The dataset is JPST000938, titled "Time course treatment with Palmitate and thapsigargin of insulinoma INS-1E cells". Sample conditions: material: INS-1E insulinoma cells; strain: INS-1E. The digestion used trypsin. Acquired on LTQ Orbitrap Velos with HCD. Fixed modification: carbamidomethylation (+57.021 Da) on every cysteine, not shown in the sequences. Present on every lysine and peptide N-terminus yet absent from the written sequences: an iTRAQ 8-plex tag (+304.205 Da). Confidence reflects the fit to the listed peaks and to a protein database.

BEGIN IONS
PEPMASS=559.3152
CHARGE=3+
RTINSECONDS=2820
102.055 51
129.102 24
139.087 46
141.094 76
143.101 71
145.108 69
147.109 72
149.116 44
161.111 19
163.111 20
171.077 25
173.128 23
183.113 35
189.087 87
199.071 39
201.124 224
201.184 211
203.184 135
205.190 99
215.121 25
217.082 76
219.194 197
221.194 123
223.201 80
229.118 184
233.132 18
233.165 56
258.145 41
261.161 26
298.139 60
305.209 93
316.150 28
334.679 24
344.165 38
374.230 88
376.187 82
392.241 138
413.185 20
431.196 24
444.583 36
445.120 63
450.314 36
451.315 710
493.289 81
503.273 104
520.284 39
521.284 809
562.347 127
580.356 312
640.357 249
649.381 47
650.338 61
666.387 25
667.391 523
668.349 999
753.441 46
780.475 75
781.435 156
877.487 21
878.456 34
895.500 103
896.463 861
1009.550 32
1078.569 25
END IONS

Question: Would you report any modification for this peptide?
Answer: No reportable modification.

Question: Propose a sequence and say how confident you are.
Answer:
  SEFIDLSEK 0.99

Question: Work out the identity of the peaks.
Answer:
451.32: y1
580.36: y2
667.39: y3
780.48: y4
895.50: y5
392.24: b1
521.28: b2
668.35: b3
781.44: b4
896.46: b5
1009.55: b6
562.35: y2-H2O
649.38: y3-H2O
877.49: y5-H2O
503.27: b2-H2O
650.34: b3-H2O
878.46: b5-H2O
1078.57: b7-H2O
493.29: a2
640.36: a3
753.44: a4
173.13: int LS-CO
183.11: int LS-H2O
189.09: int SE-CO
199.07: int SE-H2O
201.12: int LS
217.08: int SE
229.12: int ID
233.17: int FI-CO
261.16: int FI
298.14: int DLS-H2O
316.15: int DLS
376.19: int FID
102.06: imm E
305.21: tag ion

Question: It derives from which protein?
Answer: DNA-directed RNA polymerase I subunit RPA2 (Polr1b, O54888, Rattus norvegicus), residues 776 to 784.